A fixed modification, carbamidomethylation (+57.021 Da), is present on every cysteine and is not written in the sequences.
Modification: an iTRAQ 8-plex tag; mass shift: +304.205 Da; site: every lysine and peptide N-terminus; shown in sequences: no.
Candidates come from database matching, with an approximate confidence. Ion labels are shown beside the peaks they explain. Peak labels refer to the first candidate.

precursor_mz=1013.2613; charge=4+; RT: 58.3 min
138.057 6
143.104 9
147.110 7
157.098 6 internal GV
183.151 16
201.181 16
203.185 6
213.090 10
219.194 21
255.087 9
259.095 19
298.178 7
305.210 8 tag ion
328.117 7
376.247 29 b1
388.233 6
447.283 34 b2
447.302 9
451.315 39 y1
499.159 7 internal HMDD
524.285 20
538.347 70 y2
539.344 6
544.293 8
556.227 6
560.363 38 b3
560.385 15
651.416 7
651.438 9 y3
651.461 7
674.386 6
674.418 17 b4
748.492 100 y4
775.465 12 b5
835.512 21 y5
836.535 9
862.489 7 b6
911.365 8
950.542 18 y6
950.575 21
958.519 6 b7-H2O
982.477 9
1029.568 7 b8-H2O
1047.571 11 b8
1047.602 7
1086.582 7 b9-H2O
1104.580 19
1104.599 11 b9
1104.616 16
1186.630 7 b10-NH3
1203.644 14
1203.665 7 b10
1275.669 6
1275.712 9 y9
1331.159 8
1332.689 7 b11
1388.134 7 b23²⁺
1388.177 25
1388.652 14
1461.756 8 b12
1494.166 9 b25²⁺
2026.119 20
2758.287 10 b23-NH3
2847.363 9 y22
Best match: AAINTSNAGVEEAMNWLLSHMDDPDIDSPISK
Confidence: near certain
Mods: only the fixed ones
Formula: C160[13C]14H277N45[15N]2O59S2
Theoretical neutral mass: 4048.9972 Da
Mass error: +4.7 ppm
Matched intensity: 57%
Bond coverage: 19 of 31
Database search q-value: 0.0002
Source protein: Ubiquitin carboxyl-terminal hydrolase (Ahy_B08g092859, A0A444Y4Z0)
Protein positions: 645-676
Taxon: Arachis hypogaea
Observed mass: 4049.016 Da

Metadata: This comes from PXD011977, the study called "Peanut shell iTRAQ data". The biological material was derived from Arachis hypogaea. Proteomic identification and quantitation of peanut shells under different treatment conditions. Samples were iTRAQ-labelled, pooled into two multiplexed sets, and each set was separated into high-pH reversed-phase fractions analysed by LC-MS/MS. Conditions of this sample: run type: fraction series; material: shell; extract: high-pH reversed-phase peptide fraction; itraq channels: mixed treatment conditions. Digestion: trypsin. Spectrometer: TripleTOF 5600.